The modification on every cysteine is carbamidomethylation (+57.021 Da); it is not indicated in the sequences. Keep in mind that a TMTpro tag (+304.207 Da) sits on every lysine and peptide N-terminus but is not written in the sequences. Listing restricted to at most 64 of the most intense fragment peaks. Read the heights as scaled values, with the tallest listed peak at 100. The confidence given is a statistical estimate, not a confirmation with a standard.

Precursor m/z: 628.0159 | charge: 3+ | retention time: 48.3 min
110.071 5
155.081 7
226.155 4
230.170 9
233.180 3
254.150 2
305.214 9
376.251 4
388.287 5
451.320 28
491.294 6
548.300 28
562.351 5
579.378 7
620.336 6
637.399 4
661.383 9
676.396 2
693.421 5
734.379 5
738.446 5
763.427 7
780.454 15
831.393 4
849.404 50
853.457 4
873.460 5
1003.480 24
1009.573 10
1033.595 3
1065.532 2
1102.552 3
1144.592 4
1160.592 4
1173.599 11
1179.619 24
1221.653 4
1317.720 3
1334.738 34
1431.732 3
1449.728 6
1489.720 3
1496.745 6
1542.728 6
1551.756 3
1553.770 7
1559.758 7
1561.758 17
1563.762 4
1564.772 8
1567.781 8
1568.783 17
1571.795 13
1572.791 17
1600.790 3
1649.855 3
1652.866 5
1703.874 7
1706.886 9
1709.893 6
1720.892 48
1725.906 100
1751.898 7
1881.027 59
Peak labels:
451.320,y1
637.399,y2
738.446,y3
1009.573,y5
1221.653,y7
1334.738,y8
376.251,b1
548.300,b3
661.383,b4
873.460,b6
1144.592,b8
1317.720,y8-NH3
305.214,cleaved tag
Best hit: AGDLPDRDTWK
Probability correct: 0.99
Elemental formula: C71[13C]14H134N18[15N]4O25; Precursor error: +0.9 ppm; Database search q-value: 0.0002; Source protein: Sodium- and chloride-dependent GABA transporter 1 (Slc6a1, P23978); Protein positions: 38-48; Measured neutral mass: 1881.026 Da; Order not fixed by the main ion series: G2-D3, P5-D6, R7-D8

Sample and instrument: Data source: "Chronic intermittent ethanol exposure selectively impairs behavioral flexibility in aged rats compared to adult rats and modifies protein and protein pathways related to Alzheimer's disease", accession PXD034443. The biological source of the sample is Rattus norvegicus. Recorded for this sample: material: hippocampus; time: young adult (8 weeks old at start); tmt mix: ethanol gavage and water gavage rats; fraction: 22. Digestion of the proteins employed trypsin. Instrument of acquisition: Q Exactive HF.